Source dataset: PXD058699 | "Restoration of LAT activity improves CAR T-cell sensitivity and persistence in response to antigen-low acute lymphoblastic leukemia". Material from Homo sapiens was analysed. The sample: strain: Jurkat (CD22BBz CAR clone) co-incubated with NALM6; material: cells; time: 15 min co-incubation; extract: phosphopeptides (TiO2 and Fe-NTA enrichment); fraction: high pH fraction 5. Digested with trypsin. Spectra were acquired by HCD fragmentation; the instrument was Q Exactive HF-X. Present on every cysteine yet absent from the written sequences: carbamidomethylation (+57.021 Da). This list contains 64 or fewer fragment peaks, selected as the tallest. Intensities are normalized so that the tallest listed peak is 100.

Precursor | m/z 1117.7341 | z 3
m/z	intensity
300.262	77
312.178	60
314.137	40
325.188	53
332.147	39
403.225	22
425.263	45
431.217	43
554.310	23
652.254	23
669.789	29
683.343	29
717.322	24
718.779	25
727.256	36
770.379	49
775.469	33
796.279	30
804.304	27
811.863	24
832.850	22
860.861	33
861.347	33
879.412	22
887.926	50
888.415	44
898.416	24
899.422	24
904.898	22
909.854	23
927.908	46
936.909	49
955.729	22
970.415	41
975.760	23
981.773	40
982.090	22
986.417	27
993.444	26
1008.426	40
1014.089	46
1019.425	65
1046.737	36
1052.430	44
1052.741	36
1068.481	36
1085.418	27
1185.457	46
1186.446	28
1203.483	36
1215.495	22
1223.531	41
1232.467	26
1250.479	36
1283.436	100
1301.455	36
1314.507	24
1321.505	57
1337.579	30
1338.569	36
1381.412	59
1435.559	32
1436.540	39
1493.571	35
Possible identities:
#1 GHHVT(ph)DS(ph)ENDEPLNLNAS(ph)DS(ph)ESEELHR: 0.85
Elemental formula: C122H191N39O64P4
Precursor mass error: -1.1 ppm
Source protein: Protein IWS1 homolog (IWS1, Q96ST2)
Protein's organism: Homo sapiens
Order taken from the database: G1-H3, T5-D6, S7-E11, P12-L13, N14-S20, H26-R27
Marked peaks:
300.262	77	?
312.178	60	y2
314.137	40	b3-H2O
325.188	53	int(PLN)
332.147	39	b3
403.225	22	?
425.263	45	y3
431.217	43	b4
554.310	23	y4
652.254	23	?
669.789	29	?
683.343	29	y5
717.322	24	?
718.779	25	?
727.256	36	b6
770.379	49	y6
775.469	33	?
796.279	30	b13^2
804.304	27	b14-H3PO4^2
811.863	24	?
832.850	22	?
860.861	33	b15-H3PO4^2
861.347	33	?
879.412	22	?
887.926	50	?
888.415	44	?
898.416	24	?
899.422	24	y7
904.898	22	?
909.854	23	?
927.908	46	?
936.909	49	y16-H3PO4^2
955.729	22	?
970.415	41	?
975.760	23	?
981.773	40	?
982.090	22	?
986.417	27	?
993.444	26	?
1008.426	40	?
1014.089	46	?
1019.425	65	?
1046.737	36	?
1052.430	44	?
1052.741	36	?
1068.481	36	?
1085.418	27	?
1185.457	46	?
1186.446	28	?
1203.483	36	?
1215.495	22	?
1223.531	41	?
1232.467	26	?
1250.479	36	y10-H3PO4
1283.436	100	b11-H3PO4
1301.455	36	?
1314.507	24	?
1321.505	57	y11-H3PO4
1337.579	30	?
1338.569	36	?
1381.412	59	b11
1435.559	32	y12-H3PO4
1436.540	39	?
1493.571	35	b13-H3PO4